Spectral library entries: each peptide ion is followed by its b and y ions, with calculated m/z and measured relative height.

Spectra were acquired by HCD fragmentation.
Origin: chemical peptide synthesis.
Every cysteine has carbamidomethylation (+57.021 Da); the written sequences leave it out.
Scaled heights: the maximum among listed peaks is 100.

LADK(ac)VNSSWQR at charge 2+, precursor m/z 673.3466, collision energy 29
175.119 11 y1
185.128 14 b2
300.155 9 b3
303.178 11 y2
470.261 19 b4
489.257 9 y3
569.329 11 b5
576.289 17 y4
663.321 34 y5
777.364 100 y6
876.432 52 y7
1046.538 12 y8
1161.565 29 y9
1232.602 5 y10

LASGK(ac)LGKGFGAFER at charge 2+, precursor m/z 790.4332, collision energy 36
175.119 20 y1
185.128 12 b2
272.160 2 b3
304.162 3 y2
451.230 5 y3
456.240 2 y8²⁺
499.287 10 b5
541.293 2 y10²⁺
579.289 11 y5
626.346 7 y11²⁺
654.857 8 y12²⁺
698.373 20 y13²⁺
726.357 11 y6
733.891 10 y14²⁺
783.378 64 y7
911.473 21 y8
968.495 100 y9
1081.579 55 y10
1251.684 5 y11
1308.706 8 y12
1395.738 13 y13

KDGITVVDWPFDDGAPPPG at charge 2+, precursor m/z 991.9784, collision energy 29
173.092 8 y2
270.145 30 y3
367.198 100 y4
614.351 3 b6
713.419 4 b7
828.446 5 b8
969.431 2 y10
1014.525 6 b9
1616.759 2 b15

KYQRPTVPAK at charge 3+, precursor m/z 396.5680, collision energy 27
147.113 28 y1
218.150 4 y2
288.666 2 b4²⁺
292.166 1 b2
306.689 1 y6²⁺
315.203 27 y3
384.740 2 y7²⁺
387.716 2 b6²⁺
420.224 2 b3
437.251 20 b7²⁺
448.769 27 y8²⁺
485.777 12 b8²⁺
521.296 24 b9²⁺
530.301 100 y9²⁺
576.325 1 b4
612.372 4 y6
768.473 2 y7
873.494 9 b7

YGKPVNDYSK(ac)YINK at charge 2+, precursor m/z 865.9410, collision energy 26
147.113 2 y1
261.156 17 y2
349.187 23 b3
374.240 4 y3
537.303 5 y4
545.308 3 b5
679.325 3 b11²⁺
691.851 16 y11²⁺
755.899 25 y12²⁺
774.378 4 b7
784.409 11 y13²⁺
794.441 12 y6
957.504 9 y7
1072.531 5 y8
1186.574 13 y9
1194.579 10 b10
1285.642 3 y10
1357.642 10 b11
1382.695 100 y11
1470.726 5 b12

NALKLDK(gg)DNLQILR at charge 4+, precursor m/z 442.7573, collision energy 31
175.119 27 y1
186.087 12 b2
201.147 2 y3²⁺
265.176 1 y4²⁺
288.203 41 y2
299.171 5 b3
321.719 3 y5²⁺
401.287 100 y3
506.775 2 b8²⁺
529.346 70 y4
551.993 1 y13³⁺
557.322 3 y8²⁺
614.836 4 y9²⁺
620.338 2 b10²⁺
642.430 7 y5
655.377 1 b6
671.378 2 y10²⁺
735.425 4 y11²⁺
756.473 2 y6
871.500 3 y7
1012.542 2 b8